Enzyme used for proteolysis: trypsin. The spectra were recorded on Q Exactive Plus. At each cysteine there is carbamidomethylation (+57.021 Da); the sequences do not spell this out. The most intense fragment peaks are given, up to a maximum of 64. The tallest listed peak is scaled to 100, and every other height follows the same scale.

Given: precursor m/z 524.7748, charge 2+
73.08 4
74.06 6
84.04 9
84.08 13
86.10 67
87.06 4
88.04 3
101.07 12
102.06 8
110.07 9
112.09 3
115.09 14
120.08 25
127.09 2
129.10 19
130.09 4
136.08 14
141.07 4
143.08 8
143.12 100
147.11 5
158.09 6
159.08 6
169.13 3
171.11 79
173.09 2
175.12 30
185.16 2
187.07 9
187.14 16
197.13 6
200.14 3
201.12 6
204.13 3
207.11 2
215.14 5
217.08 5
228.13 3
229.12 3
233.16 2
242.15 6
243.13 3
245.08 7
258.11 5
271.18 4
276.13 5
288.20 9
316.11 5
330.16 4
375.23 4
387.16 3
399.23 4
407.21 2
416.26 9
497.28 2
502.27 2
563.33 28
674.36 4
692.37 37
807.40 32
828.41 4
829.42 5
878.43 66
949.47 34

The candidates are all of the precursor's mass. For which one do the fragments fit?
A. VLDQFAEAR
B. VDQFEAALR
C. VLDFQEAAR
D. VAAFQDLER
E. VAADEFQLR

Answer: E
b and y ions matched in the spectrum: 3 for A, 3 for B, 2 for C, 6 for D and 10 for E.

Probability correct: 99%
Marked peaks: 84.04 (immonium E-H2O) | 86.10 (immonium L/I) | 88.04 (immonium D) | 101.07 (immonium Q) | 102.06 (immonium E) | 112.09 (immonium R-NH3) | 115.09 (AA-CO internal) | 120.08 (immonium F) | 143.08 (AA internal) | 143.12 (a2) | 158.09 (y1-NH3) | 159.08 (AD-CO internal) | 171.11 (b2) | 175.12 (y1) | 187.07 (AD internal) | 217.08 (DE-CO internal) | 242.15 (b3) | 245.08 (DE internal) | 258.11 (AAD internal) | 271.18 (y2-NH3) | 276.13 (FQ internal) | 288.20 (y2) | 316.11 (ADE internal) | 399.23 (y3-NH3) | 416.26 (y3) | 563.33 (y4) | 674.36 (y5-H2O) | 692.37 (y5) | 807.40 (y6) | 878.43 (y7) | 949.47 (y8)